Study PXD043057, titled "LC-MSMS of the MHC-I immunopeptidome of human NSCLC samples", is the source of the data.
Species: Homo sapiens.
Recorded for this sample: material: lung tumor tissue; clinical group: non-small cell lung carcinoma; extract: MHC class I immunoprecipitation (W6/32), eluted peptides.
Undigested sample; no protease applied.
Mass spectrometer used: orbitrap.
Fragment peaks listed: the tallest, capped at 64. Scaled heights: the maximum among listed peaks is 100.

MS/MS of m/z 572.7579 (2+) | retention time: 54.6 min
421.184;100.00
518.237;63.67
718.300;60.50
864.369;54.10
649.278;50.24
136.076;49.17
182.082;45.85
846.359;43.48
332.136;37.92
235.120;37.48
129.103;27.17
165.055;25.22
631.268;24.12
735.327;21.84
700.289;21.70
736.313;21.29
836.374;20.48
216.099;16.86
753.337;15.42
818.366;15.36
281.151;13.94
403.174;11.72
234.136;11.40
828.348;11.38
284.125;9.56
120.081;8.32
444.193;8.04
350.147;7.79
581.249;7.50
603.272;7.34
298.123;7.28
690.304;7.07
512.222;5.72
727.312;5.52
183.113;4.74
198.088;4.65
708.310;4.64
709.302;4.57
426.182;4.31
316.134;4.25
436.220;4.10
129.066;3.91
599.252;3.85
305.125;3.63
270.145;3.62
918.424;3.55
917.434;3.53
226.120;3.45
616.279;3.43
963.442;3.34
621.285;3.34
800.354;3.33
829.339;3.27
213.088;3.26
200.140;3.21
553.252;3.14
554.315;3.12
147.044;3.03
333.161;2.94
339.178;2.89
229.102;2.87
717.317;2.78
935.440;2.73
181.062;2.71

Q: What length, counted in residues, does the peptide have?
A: 10 residues long.

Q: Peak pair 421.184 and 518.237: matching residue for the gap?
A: Gap: 97.053 | Match: proline (P) | Residue mass: 97.053

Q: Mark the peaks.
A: 182.082 -> y1 +Y; 281.151 -> y2 +V; 235.120 -> b2 +HP; 350.147 -> b3 +D; 421.184 -> b4 +A; 518.237 -> b5 +P; 649.278 -> b6 +M; 736.313 -> b7 +S; 864.369 -> b8 +Q; 963.442 -> b9 +V; 332.136 -> b3-H2O; 403.174 -> b4-H2O; 631.268 -> b6-H2O; 316.134 -> b6-H2O 2+; 718.300 -> b7-H2O; 846.359 -> b8-H2O; 621.285 -> a6; 836.374 -> a8; 935.440 -> a9; 198.088 -> int. SQ-H2O; 213.088 -> int. PD; 216.099 -> int. SQ; 229.102 -> int. PM; 284.125 -> int. PDA; 444.193 -> int. PMSQ; 512.222 -> int. PDAPM; 599.252 -> int. PDAPMS; 136.076 -> Imm-Y

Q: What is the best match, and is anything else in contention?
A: HPDAPMSQVY
Posterior probability: 99%

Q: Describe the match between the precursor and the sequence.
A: Since the calculated m/z is 572.7582, the error works out to -0.6 ppm.

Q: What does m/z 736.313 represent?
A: m/z 736.313: b7, the first 7 residues (HPDAPMS), charge 1+.

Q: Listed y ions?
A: y1 and y2.

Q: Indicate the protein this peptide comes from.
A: Mortality factor 4-like protein 1 (MORF4L1, Q9UBU8), residues 288 to 297 (not unique: other genes encoding it, 1).